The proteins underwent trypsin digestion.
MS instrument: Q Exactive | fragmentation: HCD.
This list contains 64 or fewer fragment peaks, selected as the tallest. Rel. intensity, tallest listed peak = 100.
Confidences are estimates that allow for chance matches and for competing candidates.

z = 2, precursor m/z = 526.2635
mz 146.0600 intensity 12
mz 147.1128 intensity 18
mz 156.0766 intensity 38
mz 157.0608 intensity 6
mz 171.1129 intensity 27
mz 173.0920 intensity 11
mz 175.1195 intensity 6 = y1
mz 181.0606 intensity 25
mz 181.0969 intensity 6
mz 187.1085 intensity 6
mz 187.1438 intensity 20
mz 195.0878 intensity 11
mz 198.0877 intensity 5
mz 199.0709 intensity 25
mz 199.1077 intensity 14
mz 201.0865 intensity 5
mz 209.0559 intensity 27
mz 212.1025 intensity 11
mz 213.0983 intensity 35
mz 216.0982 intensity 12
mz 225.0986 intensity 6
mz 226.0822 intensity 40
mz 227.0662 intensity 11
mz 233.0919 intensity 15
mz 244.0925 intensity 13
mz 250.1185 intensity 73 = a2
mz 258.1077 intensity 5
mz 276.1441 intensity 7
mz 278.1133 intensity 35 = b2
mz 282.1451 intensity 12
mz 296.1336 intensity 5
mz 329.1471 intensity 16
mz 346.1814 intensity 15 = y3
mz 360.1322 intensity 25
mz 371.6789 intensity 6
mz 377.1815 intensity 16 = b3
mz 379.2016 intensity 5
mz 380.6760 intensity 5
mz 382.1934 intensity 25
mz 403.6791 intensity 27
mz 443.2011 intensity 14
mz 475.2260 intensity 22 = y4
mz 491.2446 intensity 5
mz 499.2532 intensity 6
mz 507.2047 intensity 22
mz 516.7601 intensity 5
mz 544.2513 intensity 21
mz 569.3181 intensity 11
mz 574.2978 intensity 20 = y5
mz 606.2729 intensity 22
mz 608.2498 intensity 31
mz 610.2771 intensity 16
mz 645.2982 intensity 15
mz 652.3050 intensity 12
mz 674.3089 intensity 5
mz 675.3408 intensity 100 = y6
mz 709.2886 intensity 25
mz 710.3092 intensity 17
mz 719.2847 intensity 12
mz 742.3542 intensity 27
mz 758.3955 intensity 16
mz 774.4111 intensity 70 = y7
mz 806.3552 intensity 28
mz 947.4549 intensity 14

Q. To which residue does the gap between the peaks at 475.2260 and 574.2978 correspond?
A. The gap equals 99.0718 and corresponds to valine (V), which has a residue mass of 99.0684.

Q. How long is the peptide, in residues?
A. Its length is 9 residues.

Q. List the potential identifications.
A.
1. NYVTVENGR	firm